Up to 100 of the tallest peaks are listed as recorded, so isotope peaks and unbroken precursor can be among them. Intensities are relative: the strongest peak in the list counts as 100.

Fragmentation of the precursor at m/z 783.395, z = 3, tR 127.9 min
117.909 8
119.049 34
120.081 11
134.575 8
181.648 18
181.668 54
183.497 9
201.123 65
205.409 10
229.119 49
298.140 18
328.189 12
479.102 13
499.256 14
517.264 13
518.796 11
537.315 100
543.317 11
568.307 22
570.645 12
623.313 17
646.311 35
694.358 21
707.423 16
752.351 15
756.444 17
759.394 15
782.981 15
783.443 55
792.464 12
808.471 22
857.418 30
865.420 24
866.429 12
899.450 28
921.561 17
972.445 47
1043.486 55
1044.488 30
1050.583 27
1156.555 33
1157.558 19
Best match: DLVPAEPLDEILADYDTW[Trp->Kynurenin]LR [35%]
Interpreted peaks: a2 201.12, b2 229.12, int(PAE) 298.14, b3 328.19, y5 694.36, y6 857.42, y7 972.45, y8 1043.49, y8 isotope 1044.49, y9 1156.56, y9 isotope 1157.56

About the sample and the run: Species: Mycobacterium tuberculosis H37Rv. Peptides were generated by digestion with trypsin. Source instrument: Orbitrap Eclipse.